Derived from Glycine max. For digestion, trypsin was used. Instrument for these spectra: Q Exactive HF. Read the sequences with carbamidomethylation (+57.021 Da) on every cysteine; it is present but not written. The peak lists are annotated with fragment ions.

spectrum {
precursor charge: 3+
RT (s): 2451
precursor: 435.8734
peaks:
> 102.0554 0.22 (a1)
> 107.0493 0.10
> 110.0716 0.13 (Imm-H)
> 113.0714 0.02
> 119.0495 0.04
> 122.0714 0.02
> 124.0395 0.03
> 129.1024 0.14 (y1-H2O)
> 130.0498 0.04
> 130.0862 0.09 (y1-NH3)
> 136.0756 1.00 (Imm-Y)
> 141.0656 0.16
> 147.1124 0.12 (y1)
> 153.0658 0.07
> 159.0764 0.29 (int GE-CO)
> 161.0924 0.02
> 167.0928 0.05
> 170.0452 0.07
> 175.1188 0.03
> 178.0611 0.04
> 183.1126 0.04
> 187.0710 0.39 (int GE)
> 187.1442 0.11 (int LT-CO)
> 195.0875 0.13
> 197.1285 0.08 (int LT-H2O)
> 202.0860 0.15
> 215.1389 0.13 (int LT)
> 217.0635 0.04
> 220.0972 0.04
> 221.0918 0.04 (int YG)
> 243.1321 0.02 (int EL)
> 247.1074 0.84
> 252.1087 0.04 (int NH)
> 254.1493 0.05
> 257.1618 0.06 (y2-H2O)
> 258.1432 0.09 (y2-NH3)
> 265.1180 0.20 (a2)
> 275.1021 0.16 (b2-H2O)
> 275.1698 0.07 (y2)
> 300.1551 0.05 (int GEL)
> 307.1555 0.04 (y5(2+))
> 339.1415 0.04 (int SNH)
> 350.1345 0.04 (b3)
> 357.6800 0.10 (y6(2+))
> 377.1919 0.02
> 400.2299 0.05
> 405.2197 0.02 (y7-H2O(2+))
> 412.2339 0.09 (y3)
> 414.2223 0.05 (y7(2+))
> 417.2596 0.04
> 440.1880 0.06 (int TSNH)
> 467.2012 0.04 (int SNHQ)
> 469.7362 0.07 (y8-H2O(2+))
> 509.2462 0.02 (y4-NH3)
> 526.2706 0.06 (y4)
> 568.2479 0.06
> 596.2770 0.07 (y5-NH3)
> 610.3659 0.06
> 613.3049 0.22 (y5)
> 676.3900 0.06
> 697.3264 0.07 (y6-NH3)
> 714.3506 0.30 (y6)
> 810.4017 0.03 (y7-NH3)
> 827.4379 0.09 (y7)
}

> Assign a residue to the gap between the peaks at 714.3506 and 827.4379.
The two peaks differ by 113.0873; this matches leucine or isoleucine (L/I), residue mass 113.0841.

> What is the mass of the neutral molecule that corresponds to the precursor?
Neutral mass: 1304.598 Da; formula: (m/z − 1.00728) × 3.

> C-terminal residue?
K = lysine.

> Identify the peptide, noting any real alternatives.
* EYGELTSNHQK (confidence 0.99)

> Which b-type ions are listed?
b3.

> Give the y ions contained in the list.
y1, y2, y3, y4, y5, y6 and y7.